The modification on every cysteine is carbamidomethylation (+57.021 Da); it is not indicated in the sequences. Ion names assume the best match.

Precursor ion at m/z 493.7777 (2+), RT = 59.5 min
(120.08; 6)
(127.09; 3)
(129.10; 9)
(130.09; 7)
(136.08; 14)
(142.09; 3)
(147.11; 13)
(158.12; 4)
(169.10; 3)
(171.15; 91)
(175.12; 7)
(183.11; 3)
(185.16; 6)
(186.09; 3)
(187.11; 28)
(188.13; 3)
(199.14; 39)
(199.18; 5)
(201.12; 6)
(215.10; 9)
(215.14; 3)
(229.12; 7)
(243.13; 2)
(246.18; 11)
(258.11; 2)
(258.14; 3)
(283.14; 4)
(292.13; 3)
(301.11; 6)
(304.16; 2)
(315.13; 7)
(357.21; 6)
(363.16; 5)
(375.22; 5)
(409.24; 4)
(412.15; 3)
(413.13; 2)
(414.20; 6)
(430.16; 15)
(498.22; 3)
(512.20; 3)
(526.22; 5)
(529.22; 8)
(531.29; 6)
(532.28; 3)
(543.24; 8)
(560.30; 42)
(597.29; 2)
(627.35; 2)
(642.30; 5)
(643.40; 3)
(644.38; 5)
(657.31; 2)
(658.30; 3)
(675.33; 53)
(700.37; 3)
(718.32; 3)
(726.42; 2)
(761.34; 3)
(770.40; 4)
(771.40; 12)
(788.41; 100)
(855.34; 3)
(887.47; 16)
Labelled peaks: y1-H2O at 129.10, y1-NH3 at 130.09, y1 at 147.11, a2 at 171.15, int(GQ) at 186.09, b2 at 199.14, int(IN(+0.98)-CO) at 201.12, int(IN(+0.98)) at 229.12, y2 at 246.18, int(QE) at 258.11, int(N(+0.98)GQ) at 301.11, int(GQE) at 315.13, y3-H2O at 357.21, y3 at 375.22, b4-H2O at 409.24, int(IN(+0.98)GQ) at 414.20, int(N(+0.98)GQE) at 430.16, y5 at 560.30, y6-H2O at 657.31, y6-NH3 at 658.30, y6 at 675.33, y7-H2O at 770.40, y7 at 788.41, y8 at 887.47
Interpretation: VVIN(+0.98)GQEVK
ID confidence: 0.99
Mods: deamidation on N4 | Formula: C43H75N11O15 | Protein: Leukotriene A-4 hydrolase (LTA4H, P09960) | Taxon: Homo sapiens | Observed mass: 985.541 Da

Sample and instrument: Source species: Homo sapiens. The sample: run type: fraction series; strain: HEK293; material: cells; dose: 250 µg peptide; fraction: 02. Proteins were proteolysed with trypsin. Fragmentation technique: HCD.